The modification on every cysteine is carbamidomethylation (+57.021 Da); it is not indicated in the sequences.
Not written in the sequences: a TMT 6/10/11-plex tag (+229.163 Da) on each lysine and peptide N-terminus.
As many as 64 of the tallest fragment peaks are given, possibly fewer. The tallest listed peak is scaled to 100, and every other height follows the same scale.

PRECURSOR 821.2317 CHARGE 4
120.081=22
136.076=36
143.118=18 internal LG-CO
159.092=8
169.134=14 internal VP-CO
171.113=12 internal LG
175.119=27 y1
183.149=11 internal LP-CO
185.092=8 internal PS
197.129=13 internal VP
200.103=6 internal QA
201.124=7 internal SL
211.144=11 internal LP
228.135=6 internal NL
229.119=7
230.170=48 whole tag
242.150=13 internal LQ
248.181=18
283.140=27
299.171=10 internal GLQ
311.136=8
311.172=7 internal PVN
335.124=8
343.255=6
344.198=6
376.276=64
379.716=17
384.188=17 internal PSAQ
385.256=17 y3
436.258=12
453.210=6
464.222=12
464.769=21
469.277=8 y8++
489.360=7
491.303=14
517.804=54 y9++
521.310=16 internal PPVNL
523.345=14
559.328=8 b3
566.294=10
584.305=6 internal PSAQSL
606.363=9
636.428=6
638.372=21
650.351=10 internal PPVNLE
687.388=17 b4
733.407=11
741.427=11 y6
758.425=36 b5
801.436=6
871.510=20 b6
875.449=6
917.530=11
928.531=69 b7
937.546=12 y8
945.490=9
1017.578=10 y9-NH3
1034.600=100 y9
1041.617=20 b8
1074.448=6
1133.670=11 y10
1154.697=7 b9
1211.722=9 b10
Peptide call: SLEQALGILGLQLPSAQSLVPPVNLEPLR [very high, 99%]
PTMs: only the fixed ones
Molecular formula: C146[13C]4H254N37[15N]O43
Theoretical neutral mass: 3280.8962 Da
Share of listed intensity explained: 62%
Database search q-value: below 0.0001
Protein's organism: Synechococcus elongatus
Measured neutral mass: 3280.898 Da
Residues the ladder does not order: S1-E3, L11-L19, P22-V23, N24-E26, P27-L28

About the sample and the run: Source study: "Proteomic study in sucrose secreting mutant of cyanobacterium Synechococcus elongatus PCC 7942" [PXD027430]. Sample from Synechococcus elongatus PCC 7942 = FACHB-805. Sample conditions: strain: PCC 7942. The peptides come from proteins digested with trypsin. Data acquired on Q Exactive HF.